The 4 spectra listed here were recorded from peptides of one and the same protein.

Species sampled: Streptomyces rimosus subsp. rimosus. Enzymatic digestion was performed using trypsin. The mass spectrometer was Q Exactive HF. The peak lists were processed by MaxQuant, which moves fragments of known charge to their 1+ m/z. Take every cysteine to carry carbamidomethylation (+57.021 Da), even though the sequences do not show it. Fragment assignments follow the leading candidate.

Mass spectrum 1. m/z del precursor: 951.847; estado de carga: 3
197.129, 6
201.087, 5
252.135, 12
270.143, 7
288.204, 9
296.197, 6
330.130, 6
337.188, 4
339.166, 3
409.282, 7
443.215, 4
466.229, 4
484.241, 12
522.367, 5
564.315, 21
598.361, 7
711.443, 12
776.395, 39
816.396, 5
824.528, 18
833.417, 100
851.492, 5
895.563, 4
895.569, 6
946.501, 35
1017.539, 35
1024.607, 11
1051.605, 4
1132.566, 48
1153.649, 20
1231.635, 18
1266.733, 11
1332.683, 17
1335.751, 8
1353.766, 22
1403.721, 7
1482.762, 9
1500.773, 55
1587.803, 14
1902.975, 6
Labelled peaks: 833.42 y7; 1500.77 y14; 1132.57 y10; 776.40 y6; 1017.54 y9; 946.50 y8; 1353.77 b13; 564.32 y4; 1153.65 b11; 1231.64 y11; 824.53 b8; 1332.68 y12; 1587.80 y15; 484.24 internal-PATVD; 711.44 b7; 252.14 internal-PAT-H2O; 1266.73 b12; 1024.61 b10; 288.20 y2; 1482.76 y14-H2O; 1335.75 b13-H2O; 409.28 internal-PVVL; 598.36 b6; 1403.72 y13; 270.14 internal-PAT; 296.20 internal-PVV; 330.13 internal-AEE; 197.13 internal-PV; 522.37 internal-PVVLI; 816.40 y7-NH3; 201.09 internal-AE; 443.22 internal-IAEE; 895.56 b9
Candidate sequences:
- SSKPVVLIAEELSPATVDALGPDFEIR (0.99)

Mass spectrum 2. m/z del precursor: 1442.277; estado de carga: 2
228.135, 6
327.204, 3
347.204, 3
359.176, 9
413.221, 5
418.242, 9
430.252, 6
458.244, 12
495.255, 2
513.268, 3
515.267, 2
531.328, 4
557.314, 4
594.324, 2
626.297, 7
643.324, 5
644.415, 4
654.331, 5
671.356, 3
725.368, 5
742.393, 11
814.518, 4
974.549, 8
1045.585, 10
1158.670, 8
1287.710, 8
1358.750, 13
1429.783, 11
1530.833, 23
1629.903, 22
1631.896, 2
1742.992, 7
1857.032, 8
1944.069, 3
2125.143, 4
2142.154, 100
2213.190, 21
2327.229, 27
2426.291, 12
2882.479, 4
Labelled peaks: 2142.15 y21; 2327.23 y23; 1530.83 y15; 1629.90 y16; 2213.19 y22; 1358.75 y13; 458.24 b5; 742.39 b8; 1429.78 y14; 1045.59 y10; 359.18 b4; 418.24 y4; 1287.71 y12; 1158.67 y11; 1857.03 y18; 974.55 y9; 1742.99 y17; 430.25 a5; 228.14 b3; 725.37 b8-NH3; 654.33 b7-NH3; 2125.14 y21-NH3; 814.52 y8; 531.33 y5; 644.42 y6; 557.31 b6; 1944.07 y19; 327.20 internal-NIV; 347.20 y3; 513.27 internal-PTSNI; 671.36 b7
Candidate sequences:
- AGVMVVNAPTSNIVTAAELACGLLIATAR (0.99)

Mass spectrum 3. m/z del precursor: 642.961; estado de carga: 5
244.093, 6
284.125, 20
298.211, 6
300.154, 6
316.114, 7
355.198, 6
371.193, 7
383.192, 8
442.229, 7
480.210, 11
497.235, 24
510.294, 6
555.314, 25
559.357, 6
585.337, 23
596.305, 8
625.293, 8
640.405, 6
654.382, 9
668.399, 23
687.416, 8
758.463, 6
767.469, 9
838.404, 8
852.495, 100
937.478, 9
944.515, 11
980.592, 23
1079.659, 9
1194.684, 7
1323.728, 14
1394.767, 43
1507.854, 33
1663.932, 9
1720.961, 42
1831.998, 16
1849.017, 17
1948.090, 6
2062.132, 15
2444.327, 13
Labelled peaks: 852.50 y8; 1394.77 y13; 1720.96 y17; 1507.85 y14; 555.31 b6; 497.24 internal-PDAVN; 668.40 b7; 585.34 y5; 980.59 y9; 284.13 internal-PDA; 1849.02 y18; 1832.00 y18-NH3; 2062.13 y20; 1323.73 y12; 2444.33 y24; 1079.66 y10; 767.47 b8; 1663.93 y16; 596.31 internal-PDAVNV; 383.19 internal-VPDA; 1194.68 y11; 316.11 internal-AED; 371.19 internal-LAGE; 1948.09 y19; 640.41 a7; 298.21 b3; 300.15 internal-GEL
Candidate sequences:
- LALAGELVPDAVNVQGGVIAEDVKPGLPLAER (0.99)

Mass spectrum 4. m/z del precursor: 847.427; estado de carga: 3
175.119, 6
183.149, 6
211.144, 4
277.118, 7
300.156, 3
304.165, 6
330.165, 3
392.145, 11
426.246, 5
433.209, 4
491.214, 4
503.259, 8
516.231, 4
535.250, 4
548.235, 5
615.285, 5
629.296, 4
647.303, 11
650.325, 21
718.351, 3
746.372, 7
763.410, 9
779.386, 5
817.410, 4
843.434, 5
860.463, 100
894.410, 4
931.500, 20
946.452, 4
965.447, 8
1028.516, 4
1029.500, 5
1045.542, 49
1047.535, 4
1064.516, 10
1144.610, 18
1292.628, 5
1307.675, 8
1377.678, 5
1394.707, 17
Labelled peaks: 860.46 y7; 1045.54 y9; 650.33 y5; 931.50 y8; 1144.61 y10; 1394.71 y12; 647.30 b6; 392.15 internal-FED; 763.41 y6; 1307.68 y11; 503.26 y4; 277.12 internal-FE; 746.37 b7; 304.17 b3; 183.15 internal-PL-CO; 175.12 y1; 843.43 y7-NH3; 548.24 b5; 1377.68 y12-NH3; 211.14 internal-PL; 946.45 b9; 491.21 internal-VFED; 433.21 b4; 817.41 b8; 629.30 b6-H2O; 1028.52 y9-NH3; 300.16 internal-VAE; 330.17 internal-ETV
Candidate sequences:
- GVFEDVVAETVSYVNAPLFAQER (0.99)

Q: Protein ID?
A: D-3-phosphoglycerate dehydrogenase (serA1, A0ABY3YXS1).

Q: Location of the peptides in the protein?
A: SSKPVVLIAEELSPATVDALGPDFEIR (2-28), AGVMVVNAPTSNIVTAAELACGLLIATAR (88-116), LALAGELVPDAVNVQGGVIAEDVKPGLPLAER (302-333), GVFEDVVAETVSYVNAPLFAQER (372-394).

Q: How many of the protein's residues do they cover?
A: Coverage = 111/530 residues = 21%.